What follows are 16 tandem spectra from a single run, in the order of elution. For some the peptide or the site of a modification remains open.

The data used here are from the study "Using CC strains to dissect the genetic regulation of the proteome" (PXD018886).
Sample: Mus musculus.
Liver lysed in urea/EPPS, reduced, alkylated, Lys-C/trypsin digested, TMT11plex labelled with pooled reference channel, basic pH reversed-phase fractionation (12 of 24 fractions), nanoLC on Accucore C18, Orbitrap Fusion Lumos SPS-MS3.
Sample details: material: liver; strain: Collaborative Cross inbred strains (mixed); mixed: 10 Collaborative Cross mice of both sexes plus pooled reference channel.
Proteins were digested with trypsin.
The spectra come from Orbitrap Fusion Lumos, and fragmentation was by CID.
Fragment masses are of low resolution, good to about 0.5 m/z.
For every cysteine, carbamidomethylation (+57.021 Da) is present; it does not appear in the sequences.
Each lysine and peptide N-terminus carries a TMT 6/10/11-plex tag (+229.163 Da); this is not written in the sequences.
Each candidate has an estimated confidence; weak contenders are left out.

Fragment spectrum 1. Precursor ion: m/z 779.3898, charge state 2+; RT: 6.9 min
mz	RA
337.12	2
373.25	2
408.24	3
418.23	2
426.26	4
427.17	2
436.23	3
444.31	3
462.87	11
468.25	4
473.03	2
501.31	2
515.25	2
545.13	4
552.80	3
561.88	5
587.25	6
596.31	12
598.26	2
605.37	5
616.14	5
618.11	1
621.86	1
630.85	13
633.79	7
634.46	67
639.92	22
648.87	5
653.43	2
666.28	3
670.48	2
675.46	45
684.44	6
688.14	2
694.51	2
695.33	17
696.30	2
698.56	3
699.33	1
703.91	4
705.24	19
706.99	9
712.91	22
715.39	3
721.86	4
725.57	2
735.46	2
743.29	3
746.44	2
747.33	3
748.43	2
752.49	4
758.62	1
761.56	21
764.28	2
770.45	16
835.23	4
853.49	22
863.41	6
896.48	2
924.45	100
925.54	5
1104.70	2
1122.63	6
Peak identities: y5 436.23 | b7²⁺ 462.87 | b2 468.25 | b3 596.31 | y7-H2O 616.14 | y7 634.46 | b11-H2O²⁺ 639.92 | b12-H2O²⁺ 675.46 | b4 695.33 | b4 iso1 696.30 | y8 705.24 | b13²⁺ 712.91 | precursor-H2O²⁺ 770.45 | b6 853.49 | y10 863.41 | b7 924.45 | b7 iso1 925.54 | b9 1122.63
Call: THQVSAAPTSSAGD 0.99
Modifications: only the fixed ones
Bonds covered: 7 of 13
Termini: one end was not made by the enzyme

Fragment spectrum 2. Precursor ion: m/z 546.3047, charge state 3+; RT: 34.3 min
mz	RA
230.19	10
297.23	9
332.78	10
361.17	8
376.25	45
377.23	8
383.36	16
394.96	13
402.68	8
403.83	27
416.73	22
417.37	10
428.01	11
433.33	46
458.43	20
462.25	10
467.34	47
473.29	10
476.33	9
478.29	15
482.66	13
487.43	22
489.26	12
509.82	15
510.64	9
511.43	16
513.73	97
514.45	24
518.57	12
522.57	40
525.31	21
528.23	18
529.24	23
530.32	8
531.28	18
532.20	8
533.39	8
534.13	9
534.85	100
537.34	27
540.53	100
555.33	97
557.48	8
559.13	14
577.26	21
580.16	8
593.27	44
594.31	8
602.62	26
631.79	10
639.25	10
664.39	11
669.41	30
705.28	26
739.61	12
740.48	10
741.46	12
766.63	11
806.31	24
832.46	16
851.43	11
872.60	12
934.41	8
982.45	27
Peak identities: y4²⁺ 332.78 | y1 376.25 | y1 iso1 377.23 | y5²⁺ 383.36 | y2 433.33 | y7-H2O²⁺ 467.34 | y7²⁺ 476.33 | b7²⁺ 487.43 | b8-H2O²⁺ 513.73 | b8²⁺ 522.57 | precursor-H2O³⁺ 540.53 | b3-H2O 555.33 | y3 593.27 | y3 iso1 594.31 | y4 664.39 | b6 872.60
Call: DEVLSVTACGK 0.99
Modifications: only the fixed ones
Bonds covered: 6 of 10
Termini: one end was not made by the enzyme

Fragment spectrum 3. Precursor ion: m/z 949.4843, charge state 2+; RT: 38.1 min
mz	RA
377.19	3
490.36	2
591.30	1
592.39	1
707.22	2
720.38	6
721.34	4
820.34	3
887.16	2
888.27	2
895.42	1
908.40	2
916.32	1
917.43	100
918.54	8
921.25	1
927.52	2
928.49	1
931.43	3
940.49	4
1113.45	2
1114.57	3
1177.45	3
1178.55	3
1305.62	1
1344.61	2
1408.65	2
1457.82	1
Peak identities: b1 377.19 | b2 490.36 | b3 591.30 | b4 720.38 | b4 iso1 721.34 | y11 1177.45
Call: FITEPEGATEM(+15.99)GTLR as its M+1 isotope 0.75

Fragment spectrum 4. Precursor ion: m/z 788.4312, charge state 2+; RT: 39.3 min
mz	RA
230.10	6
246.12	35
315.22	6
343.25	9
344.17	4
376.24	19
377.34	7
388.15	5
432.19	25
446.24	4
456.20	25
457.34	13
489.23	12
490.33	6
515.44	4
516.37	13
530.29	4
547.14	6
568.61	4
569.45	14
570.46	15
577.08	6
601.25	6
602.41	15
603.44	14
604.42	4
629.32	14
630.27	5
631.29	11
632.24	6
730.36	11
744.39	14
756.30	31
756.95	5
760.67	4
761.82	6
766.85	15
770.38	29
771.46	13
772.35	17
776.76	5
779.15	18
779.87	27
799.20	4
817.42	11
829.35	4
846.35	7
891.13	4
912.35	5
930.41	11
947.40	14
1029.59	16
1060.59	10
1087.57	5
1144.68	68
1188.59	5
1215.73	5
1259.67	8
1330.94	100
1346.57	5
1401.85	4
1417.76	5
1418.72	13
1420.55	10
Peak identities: y2 246.12 | b2 388.15 | y4 432.19 | b3 516.37 | y5-NH3 530.29 | y5 547.14 | b4 629.32 | b5 730.36 | precursor-H2O²⁺ 779.15 | b6 817.42 | y8-NH3 829.35 | y8 846.35 | y9-NH3 or b7 930.41 | y9 947.40 | b8 1029.59 | y10 1060.59 | b9 1144.68 | y11 1188.59 | b10 1215.73 | y12 1259.67 | b12 1401.85
Call: SAQLTSLVDADAR 0.99
Modifications: only the fixed ones
Bonds covered: 11 of 12
Termini: one end was not made by the enzyme

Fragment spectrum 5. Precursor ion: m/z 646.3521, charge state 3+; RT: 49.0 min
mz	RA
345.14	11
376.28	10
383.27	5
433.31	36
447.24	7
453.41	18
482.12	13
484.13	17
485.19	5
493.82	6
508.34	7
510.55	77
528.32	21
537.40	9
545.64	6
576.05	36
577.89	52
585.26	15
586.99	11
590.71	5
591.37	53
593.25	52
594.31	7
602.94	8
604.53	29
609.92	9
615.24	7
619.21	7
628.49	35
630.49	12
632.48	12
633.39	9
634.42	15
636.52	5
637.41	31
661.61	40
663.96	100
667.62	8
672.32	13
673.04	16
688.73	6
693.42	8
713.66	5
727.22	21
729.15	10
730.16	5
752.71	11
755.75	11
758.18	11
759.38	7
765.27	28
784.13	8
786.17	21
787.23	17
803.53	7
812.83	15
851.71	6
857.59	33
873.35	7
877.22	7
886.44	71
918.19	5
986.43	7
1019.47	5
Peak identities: y1 376.28 | y5²⁺ 383.27 | y2 433.31 | b7²⁺ 493.82 | b8-H2O²⁺ 528.32 | b8²⁺ 537.40 | b9-H2O²⁺ 577.89 | b9²⁺ 586.99 | y3 593.25 | y3 iso1 594.31 | b10-H2O²⁺ 628.49 | b10²⁺ 637.41 | b11-H2O²⁺ or y4 663.96 | b11²⁺ 673.04 | y5 765.27 | b6 873.35 | b7 986.43
Call: SVNDEVLSVTACGK 0.99
Modifications: only the fixed ones
Bonds covered: 8 of 13
Termini: one end was not made by the enzyme

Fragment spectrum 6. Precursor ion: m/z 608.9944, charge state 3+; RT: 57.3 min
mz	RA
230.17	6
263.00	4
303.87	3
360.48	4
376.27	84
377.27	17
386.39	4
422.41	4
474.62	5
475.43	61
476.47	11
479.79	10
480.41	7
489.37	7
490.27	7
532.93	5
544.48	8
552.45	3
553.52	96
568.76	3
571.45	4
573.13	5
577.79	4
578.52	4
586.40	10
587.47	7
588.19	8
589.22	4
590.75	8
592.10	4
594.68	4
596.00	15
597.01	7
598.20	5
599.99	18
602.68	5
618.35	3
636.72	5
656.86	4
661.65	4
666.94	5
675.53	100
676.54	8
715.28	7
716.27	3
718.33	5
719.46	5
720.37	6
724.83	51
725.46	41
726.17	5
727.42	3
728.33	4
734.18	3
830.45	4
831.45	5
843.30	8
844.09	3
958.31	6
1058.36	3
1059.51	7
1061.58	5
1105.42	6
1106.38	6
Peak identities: y1 376.27 | y1 iso1 377.27 | y2 475.43 | y2 iso1 476.47 | b7²⁺ 479.79 | b8²⁺ 553.52 | b3 586.40 | b10²⁺ 675.53 | b4 715.28 | b4 iso1 716.27 | b11²⁺ 724.83 | b6 843.30 | b7 958.31 | b8 1105.42
Call: DIQEGADM(+15.99)LMVK as its M+1 isotope 0.90
Modifications: oxidation on M8
Bonds covered: 7 of 11

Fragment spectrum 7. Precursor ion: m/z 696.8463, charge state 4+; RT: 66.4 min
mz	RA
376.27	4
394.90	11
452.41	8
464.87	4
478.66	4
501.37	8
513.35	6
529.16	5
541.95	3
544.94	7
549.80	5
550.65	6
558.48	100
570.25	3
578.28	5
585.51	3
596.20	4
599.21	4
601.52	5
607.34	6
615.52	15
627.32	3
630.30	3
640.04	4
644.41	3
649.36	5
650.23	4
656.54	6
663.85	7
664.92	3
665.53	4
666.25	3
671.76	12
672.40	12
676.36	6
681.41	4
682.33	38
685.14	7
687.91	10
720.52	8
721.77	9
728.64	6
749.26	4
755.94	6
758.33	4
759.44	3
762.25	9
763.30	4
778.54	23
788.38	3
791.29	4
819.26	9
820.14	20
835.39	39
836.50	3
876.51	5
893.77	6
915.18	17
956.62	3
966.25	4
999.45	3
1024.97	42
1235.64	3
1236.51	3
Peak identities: y6²⁺ 394.90 | b3 501.37 | b4 or y9²⁺ 558.48 | b9²⁺ 615.52 | y11²⁺ 665.53 | b10²⁺ 671.76 | b5 672.40 | y12²⁺ 721.77 | b11²⁺ 728.64 | y19³⁺ 762.25 | y6 788.38 | y14²⁺ or b13²⁺ 835.39 | y15²⁺ 915.18 | b7 956.62
Call: VGDGNFHCILLVDPDDAEEQRR 0.99
Modifications: only the fixed ones
Bonds covered: 7 of 21
Termini: one end was not made by the enzyme

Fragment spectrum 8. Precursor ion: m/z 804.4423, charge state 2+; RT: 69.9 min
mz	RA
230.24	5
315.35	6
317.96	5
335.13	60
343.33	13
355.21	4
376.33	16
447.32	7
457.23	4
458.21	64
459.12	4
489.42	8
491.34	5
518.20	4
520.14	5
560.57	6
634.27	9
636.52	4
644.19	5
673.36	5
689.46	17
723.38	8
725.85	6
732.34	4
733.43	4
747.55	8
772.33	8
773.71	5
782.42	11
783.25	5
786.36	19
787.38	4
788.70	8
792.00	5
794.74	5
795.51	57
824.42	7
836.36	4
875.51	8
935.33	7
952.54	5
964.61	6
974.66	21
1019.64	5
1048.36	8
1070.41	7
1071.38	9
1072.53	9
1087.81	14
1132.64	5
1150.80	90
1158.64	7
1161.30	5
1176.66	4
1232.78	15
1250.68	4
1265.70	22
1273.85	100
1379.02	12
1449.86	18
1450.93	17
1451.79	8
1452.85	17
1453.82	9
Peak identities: a1 315.35 | y2 335.13 | b1 343.33 | y5 634.27 | b4 747.55 | precursor-H2O²⁺ 795.51 | b5 875.51 | y8 or b6 974.66 | b7 1087.81 | b8 1158.64 | y10 1265.70 | b9 1273.85
Call: IYQLQVLAN(+0.98)CR 0.99
Modifications: deamidation on N9
Bonds covered: 7 of 10

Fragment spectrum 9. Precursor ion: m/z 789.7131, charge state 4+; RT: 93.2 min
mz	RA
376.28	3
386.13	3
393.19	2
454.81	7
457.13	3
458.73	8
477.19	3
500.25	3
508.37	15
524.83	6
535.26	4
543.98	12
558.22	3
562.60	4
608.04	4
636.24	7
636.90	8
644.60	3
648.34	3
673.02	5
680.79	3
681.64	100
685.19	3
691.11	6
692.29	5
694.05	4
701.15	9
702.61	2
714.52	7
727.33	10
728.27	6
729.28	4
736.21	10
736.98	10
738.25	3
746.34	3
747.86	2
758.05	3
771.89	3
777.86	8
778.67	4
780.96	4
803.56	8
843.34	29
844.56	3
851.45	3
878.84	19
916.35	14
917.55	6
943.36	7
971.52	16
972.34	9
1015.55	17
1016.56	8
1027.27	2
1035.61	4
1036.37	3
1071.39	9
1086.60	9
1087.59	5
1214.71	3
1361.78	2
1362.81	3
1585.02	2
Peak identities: y1 376.28 | b7²⁺ 458.73 | y2 477.19 | y7²⁺ 500.25 | b8²⁺ 508.37 | b9²⁺ 543.98 | b3 558.22 | y11²⁺ 681.64 | b12²⁺ 701.15 | b13-H2O²⁺ 727.33 | b13²⁺ 736.21 | b6 803.56 | y6 or y14²⁺ 843.34 | y15²⁺ 878.84 | b7 916.35 | y17²⁺ 971.52 | b8 1015.55 | b8 iso1 1016.56 | y18²⁺ 1035.61 | y19²⁺ 1071.39 | b9 1086.60 | b9 iso1 1087.59 | b10 1214.71 | y11 1361.78 | b14 1585.02
Call: TLNTSGLVAQGEALPIPGAHRPGLVTK 0.99
Modifications: only the fixed ones
Bonds covered: 13 of 26
Termini: one end was not made by the enzyme

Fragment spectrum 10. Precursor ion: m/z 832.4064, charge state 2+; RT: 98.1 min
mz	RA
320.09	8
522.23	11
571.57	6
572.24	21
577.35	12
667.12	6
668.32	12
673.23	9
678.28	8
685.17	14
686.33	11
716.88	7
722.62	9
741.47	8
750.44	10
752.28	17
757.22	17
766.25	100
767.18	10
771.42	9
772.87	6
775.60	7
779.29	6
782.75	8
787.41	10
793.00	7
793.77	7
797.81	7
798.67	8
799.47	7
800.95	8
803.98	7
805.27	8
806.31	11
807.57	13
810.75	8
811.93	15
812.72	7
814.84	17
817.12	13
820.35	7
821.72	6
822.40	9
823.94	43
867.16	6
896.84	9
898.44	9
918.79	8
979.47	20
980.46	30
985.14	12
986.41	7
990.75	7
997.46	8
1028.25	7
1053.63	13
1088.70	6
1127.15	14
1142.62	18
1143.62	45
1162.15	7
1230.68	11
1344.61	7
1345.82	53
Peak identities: y2 320.09 | y4 522.23 | b3 577.35 | y5-H2O 667.12 | b4 678.28 | y5 685.17 | b5 779.29 | b7 979.47 | y8 986.41 | b8 1142.62 | b10 1344.61
Call: LYATTSLYSDWD 0.99
Modifications: only the fixed ones
Bonds covered: 6 of 11
Termini: one end was not made by the enzyme

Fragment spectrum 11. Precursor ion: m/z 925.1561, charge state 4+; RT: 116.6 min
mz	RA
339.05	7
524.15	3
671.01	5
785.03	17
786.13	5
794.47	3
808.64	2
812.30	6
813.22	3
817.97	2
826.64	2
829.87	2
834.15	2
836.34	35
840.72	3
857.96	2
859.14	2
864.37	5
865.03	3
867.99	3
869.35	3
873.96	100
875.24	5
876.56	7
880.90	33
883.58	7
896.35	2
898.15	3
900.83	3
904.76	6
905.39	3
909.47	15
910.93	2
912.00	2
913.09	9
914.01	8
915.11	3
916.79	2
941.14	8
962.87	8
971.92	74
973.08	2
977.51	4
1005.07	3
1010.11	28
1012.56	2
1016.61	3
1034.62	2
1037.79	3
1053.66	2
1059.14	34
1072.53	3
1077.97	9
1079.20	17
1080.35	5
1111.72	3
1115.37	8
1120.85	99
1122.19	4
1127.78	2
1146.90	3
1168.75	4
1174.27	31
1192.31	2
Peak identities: y2 339.05 | y4 524.15 | y5 671.01 | y6 785.03 | y6 iso1 786.13 | b21³⁺ 836.34 | b22³⁺ 873.96 | y14²⁺ 909.47 | b16²⁺ 941.14 | b24³⁺ 971.92 | b17²⁺ 1005.07 | b25³⁺ 1010.11 | b8 1012.56 | b26³⁺ 1059.14 | b27³⁺ 1077.97 | y8 1079.20 | y8 iso1 1080.35 | y18²⁺ 1120.85 | y9-H2O 1174.27 | y9 1192.31
Call: SPSIVLADADMEHAVDQCHEALFFNM(+15.99)GQCC 0.99
Modifications: oxidation on M26
Bonds covered: 11 of 29
Termini: one end was not made by the enzyme

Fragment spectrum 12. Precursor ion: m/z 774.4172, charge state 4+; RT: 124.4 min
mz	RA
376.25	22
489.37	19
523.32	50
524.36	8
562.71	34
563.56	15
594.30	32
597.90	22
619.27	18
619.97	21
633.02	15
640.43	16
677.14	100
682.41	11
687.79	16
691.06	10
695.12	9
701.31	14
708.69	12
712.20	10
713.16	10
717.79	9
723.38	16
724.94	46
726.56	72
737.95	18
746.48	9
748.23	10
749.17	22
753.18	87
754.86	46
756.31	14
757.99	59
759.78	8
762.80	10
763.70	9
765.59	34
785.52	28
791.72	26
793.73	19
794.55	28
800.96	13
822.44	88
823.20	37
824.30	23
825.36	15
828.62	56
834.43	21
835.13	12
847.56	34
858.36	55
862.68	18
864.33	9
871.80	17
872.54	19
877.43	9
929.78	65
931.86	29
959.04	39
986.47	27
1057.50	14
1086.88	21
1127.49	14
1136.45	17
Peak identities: none
Call: no reliable match

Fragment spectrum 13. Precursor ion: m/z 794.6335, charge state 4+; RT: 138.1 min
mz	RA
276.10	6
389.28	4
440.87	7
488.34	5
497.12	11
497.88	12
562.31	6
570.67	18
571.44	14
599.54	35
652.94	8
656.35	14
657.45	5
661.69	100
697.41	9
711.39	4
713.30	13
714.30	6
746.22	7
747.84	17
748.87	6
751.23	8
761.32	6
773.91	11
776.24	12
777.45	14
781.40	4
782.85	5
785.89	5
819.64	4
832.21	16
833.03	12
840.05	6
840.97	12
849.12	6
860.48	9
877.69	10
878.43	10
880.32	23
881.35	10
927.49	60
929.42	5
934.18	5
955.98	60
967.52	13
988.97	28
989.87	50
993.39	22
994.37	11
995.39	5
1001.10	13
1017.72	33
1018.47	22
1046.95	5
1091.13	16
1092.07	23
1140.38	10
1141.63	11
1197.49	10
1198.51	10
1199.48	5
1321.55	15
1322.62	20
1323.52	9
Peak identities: y2 276.10 | y3 389.28 | y4 488.34 | y11²⁺ 661.69 | b10²⁺ 697.41 | y6 746.22 | b4 751.23 | b13²⁺ 877.69 | b5 880.32 | b5 iso1 881.35 | y17²⁺ 988.97 | b6 993.39 | b6 iso1 994.37 | y18²⁺ 1017.72 | y19²⁺ 1091.13 | b7 1140.38 | b8 1197.49 | y11 1321.55
Call: CMTEEIFGPVTCVVPFDSEEEVITR as its M+2 isotope 0.90
Modifications: only the fixed ones
Bonds covered: 12 of 24

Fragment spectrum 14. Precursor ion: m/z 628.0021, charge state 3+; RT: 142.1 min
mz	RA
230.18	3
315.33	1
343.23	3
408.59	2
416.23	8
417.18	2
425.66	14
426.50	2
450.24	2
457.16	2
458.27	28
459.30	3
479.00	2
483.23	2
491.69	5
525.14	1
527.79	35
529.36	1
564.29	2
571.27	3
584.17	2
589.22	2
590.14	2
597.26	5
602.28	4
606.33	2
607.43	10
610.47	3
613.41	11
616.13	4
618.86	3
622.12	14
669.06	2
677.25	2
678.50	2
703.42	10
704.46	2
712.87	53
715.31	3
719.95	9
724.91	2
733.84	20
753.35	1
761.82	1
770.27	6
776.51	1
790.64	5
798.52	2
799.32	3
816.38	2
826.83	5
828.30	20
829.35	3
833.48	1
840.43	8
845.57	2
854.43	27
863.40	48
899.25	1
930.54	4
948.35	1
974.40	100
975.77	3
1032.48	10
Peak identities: b1 343.23 | y3 416.23 | y3 iso1 417.18 | b2 458.27 | b2 iso1 459.30 | y8²⁺ 483.23 | b7²⁺ 527.79 | b3-H2O 571.27 | y5 602.28 | precursor-H2O³⁺ 622.12 | b4 703.42 | b4 iso1 704.46 | y12²⁺ 712.87 | y6 715.31 | b11²⁺ 733.84 | y13²⁺ 770.27 | b5-NH3 799.32 | b5 816.38 | b13²⁺ 854.43
Call: IDMNLTDLLGELQR + a sodium ion in place of a proton (+21.982 Da) (site open) 0.90

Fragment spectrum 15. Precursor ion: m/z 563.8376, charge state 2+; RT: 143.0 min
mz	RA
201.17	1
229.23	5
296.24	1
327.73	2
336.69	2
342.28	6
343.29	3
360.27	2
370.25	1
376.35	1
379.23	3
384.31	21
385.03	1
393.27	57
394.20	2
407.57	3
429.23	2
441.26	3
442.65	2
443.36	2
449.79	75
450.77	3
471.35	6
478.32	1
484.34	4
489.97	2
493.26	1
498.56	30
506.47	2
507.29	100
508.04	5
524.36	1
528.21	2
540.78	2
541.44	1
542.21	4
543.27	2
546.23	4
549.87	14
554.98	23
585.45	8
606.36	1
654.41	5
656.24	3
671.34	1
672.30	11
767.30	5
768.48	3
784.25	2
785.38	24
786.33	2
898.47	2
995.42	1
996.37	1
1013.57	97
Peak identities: y2-NH3 229.23 | y4 471.35 | y5 542.21 | precursor-H2O²⁺ 554.98 | b3 585.45 | y6-NH3 654.41
Call: LLEAQPQV 0.75

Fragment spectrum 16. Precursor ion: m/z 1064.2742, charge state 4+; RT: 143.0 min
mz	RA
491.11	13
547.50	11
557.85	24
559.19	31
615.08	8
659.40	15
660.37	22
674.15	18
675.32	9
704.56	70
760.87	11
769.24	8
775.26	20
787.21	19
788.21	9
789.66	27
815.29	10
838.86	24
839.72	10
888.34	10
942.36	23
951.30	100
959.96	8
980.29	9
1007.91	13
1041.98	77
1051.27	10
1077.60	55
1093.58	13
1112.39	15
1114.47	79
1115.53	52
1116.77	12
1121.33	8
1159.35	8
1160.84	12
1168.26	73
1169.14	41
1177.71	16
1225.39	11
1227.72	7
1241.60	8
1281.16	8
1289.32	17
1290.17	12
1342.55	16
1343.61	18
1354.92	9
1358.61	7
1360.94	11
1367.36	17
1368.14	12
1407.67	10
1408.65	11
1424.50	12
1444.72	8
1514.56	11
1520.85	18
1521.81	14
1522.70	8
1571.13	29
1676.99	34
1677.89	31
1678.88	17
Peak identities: y10²⁺ 557.85 | y5 559.19 | y6 660.37 | b10²⁺ 704.56 | y7 775.26 | b5-H2O 815.29 | y8 888.34 | b6 980.29 | y18²⁺ 1007.91 | y19-H2O²⁺ or b16²⁺ 1041.98 | y19²⁺ 1051.27 | b7 1093.58 | y10 1114.47 | y10 iso1 1115.53 | y21²⁺ 1168.26 | y22²⁺ or b20²⁺ 1225.39 | y11 1227.72 | y23²⁺ 1289.32 | y12 1342.55 | y25²⁺ 1367.36 | b10 1407.67 | b11 1520.85 | b11 iso1 1521.81 | b13 1676.99 | b13 iso1 1677.89
Call: NCSQNFLSQVLGVQNYASIPQTMTDLPELDTPESAR as its M+1 isotope 0.40 or NCSQNFLSQVLGVQN(+0.98)YASIPQTMTDLPELDTPESAR 0.35 or NCSQNFLSQVLGVQ(+0.98)NYASIPQTMTDLPELDTPESAR 0.10 or NCSQNFLSQ(+0.98)VLGVQNYASIPQTMTDLPELDTPESAR 0.05